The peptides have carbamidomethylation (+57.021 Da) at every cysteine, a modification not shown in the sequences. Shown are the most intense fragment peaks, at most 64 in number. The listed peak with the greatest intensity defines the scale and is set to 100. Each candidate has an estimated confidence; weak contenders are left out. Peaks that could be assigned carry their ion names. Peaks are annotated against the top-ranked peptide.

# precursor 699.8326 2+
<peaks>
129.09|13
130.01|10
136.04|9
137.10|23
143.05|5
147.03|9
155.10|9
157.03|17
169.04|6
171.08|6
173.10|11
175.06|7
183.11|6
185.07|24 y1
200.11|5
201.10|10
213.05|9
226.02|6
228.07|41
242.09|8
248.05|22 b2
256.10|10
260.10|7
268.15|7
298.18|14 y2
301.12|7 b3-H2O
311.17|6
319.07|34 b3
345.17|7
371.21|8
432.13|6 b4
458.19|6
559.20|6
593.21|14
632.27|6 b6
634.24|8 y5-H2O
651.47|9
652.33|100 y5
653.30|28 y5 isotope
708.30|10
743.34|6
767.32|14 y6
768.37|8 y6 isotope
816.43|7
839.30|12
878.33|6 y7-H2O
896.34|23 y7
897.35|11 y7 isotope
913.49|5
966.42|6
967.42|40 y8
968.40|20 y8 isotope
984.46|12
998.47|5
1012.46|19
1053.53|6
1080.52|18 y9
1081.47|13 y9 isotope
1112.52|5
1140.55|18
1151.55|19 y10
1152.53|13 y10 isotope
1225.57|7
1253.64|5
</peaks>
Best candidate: SCALAEDPQELR[Label:13C(6)15N(4)], confident, 99%
Modifications: a heavy SILAC label on R12 | Error: +1.6 ppm | Matched intensity: 51% | Protein's organism: Homo sapiens | Precursor neutral mass: 1397.651 Da

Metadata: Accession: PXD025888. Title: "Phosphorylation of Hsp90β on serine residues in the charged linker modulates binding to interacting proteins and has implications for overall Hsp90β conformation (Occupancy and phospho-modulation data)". The biological material was derived from Homo sapiens. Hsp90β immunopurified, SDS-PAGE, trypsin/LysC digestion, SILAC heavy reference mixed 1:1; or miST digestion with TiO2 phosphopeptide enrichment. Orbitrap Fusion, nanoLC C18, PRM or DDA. Instrument: Orbitrap Fusion. MS2 resolution: low (0.5 m/z tolerance).